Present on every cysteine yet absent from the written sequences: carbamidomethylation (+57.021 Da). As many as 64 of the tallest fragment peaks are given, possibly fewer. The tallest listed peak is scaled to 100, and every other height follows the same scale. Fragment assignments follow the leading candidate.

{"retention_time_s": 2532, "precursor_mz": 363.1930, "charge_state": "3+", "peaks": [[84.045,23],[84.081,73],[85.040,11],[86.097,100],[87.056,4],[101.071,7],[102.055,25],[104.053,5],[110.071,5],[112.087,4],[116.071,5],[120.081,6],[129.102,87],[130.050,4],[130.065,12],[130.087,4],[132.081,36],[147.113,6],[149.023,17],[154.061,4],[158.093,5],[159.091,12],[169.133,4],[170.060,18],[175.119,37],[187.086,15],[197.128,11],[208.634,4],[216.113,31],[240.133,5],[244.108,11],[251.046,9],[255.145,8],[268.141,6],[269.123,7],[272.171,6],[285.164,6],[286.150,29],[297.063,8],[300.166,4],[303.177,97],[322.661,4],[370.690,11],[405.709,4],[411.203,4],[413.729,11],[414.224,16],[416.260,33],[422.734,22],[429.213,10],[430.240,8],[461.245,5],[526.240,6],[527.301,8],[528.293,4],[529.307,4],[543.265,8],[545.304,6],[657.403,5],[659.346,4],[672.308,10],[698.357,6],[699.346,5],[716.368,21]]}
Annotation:
175.12,y1
303.18,y2
416.26,y3
208.63,y3²⁺
545.30,y4
659.35,y5
716.37,y6
422.73,y7²⁺
244.11,b2
543.27,b5
672.31,b6
158.09,y1-NH3
285.16,y2-H2O
286.15,y2-NH3
698.36,y6-H2O
699.35,y6-NH3
413.73,y7-H2O²⁺
414.22,y7-NH3²⁺
526.24,b5-NH3
216.11,a2
300.17,int(KGN)
84.05,E-H2O immonium
84.08,K-NH3 immonium
86.10,L/I immonium
87.06,N immonium
101.07,Q immonium
102.06,E immonium
112.09,R-NH3 immonium
159.09,W immonium
Putative peptide: GWKGNELQR
Match confidence: secure, 99%
Modified residues: none | Molecular formula: C47H74N16O14 | Share of listed intensity explained: 63% | Organism: Homo sapiens

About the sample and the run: Species listed for the study: Homo sapiens and Mus musculus. For digestion, trypsin was used. Instrument used: Q Exactive.